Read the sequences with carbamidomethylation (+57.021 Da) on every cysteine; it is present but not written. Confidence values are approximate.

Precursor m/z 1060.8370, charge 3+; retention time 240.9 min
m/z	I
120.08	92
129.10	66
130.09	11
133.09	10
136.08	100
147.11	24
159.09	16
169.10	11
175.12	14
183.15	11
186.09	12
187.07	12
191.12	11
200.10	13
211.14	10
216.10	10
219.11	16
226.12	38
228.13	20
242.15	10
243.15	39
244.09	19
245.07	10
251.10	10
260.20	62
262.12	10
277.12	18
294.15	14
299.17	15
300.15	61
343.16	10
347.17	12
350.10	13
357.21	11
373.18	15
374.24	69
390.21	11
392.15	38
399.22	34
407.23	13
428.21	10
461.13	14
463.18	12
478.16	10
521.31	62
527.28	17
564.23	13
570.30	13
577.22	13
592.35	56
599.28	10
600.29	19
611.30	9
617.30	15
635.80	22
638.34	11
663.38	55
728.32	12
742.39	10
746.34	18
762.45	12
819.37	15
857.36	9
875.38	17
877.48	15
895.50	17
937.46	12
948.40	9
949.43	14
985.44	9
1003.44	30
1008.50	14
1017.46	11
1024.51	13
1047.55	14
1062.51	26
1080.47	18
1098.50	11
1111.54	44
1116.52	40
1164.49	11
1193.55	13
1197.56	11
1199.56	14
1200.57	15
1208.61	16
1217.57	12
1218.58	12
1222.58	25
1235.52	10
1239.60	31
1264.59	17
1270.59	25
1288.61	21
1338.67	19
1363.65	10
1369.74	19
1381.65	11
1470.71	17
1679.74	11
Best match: VGTDMLEEQITAFEDYVQSM(ox)DVAAFNKI - 99%
Modified residues: oxidation on M20
Chemical formula: C139H214N32O49S2
Cleavages seen: 19 of 27
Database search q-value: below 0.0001
Protein: Elongation factor 1-beta (EEF1B2, P24534)
Organism: Homo sapiens
Measured neutral mass: 3179.489 Da
Fragment annotation: immonium F at 120.08, a(2) at 129.10, immonium Y at 136.08, int AF-28 at 191.12, int QS at 216.10, int AF at 219.11, int VQ at 228.13, int QI at 242.15, int NK at 243.15, int ED at 245.07, y(2) at 260.20, int FN at 262.12, int FE at 277.12, int SM(ox)D at 350.10, y(3)-17 at 357.21, y(3) at 374.24, int FNK at 390.21, int FED at 392.15, int AFED at 463.18, int QSM(ox)D at 478.16, y(4) at 521.31, y(5) at 592.35, b(6)-18 at 599.28, y(11)-18^2+ at 611.30, b(6) at 617.30, y(6) at 663.38, b(7) at 746.34, y(7) at 762.45, b(8) at 875.38, y(8) at 877.48, b(9)-18 at 985.44, b(9) at 1003.44, y(9) at 1024.51, y(10)-64 at 1047.55, y(10) at 1111.54, b(10) at 1116.52, b(11)-18 at 1199.56, b(11)-18 iso1 at 1200.57, b(11) at 1217.57, b(11) iso1 at 1218.58, y(11)-17 at 1222.58, y(11) at 1239.60, b(12)-18 at 1270.59, b(12) at 1288.61, y(12) at 1338.67, b(15) at 1679.74

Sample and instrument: The sample material stems from Homo sapiens. Experimental condition: strain: SUM159; material: cancer cells; resistance: MZ1-resistant; extract: total proteome. Protein cleavage by trypsin. Peptide fragmentation: HCD.